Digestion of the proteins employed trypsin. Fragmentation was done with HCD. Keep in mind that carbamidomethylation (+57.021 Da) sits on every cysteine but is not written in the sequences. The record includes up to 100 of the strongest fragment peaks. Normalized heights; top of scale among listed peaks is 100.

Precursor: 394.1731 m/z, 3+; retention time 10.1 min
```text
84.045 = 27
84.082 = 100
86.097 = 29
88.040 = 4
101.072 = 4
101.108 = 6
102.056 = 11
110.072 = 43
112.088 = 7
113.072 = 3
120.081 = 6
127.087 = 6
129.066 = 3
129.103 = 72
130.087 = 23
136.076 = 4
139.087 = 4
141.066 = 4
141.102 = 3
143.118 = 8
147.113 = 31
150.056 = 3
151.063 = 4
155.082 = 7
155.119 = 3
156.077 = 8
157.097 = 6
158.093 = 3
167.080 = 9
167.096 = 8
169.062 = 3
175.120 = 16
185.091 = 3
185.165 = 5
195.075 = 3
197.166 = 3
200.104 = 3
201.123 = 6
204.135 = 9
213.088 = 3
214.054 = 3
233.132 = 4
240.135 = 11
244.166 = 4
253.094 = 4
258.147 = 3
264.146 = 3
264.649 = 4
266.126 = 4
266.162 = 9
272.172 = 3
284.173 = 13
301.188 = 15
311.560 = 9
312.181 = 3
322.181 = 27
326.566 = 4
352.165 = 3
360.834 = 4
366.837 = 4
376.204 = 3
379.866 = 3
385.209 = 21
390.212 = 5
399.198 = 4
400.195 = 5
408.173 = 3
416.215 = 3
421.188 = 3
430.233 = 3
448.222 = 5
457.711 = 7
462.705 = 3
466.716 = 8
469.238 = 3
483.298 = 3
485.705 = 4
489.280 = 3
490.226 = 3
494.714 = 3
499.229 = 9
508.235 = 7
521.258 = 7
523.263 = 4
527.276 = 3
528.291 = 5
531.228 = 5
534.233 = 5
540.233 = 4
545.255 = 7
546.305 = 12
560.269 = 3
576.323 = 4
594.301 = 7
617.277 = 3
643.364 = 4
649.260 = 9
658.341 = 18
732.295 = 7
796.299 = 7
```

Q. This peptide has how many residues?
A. Its length is 9 residues.

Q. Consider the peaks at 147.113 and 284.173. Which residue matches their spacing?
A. gap=137.060; residue=histidine (H); residue mass=137.059

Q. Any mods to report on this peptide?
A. Yes. Modification(s): oxidation on M2.

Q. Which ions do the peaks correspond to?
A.
* 147.11 = y1
* 284.17 = y2
* 399.20 = y3
* 200.10 = y3++
* 466.72 = y7++
* 540.23 = y8++
* 129.10 = y1-H2O
* 130.09 = y1-NH3
* 266.16 = y2-H2O
* 400.20 = y6-H2O++
* 457.71 = y7-H2O++
* 508.24 = y8-CH4SO++
* 531.23 = y8-H2O++
* 185.09 = b2-CH4SO
* 84.08 = K-NH3 immonium
* 88.04 = D immonium
* 101.11 = K immonium
* 110.07 = H immonium
* 112.09 = R-NH3 immonium
* 120.08 = F immonium

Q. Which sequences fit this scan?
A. TM(ox)DRFDDHK - 98%
Probably mixed in: KLEDGPK/2 at m/z 393.72, with y2 244.17, y3 301.19, y4 416.22, y5 545.26, y6 658.34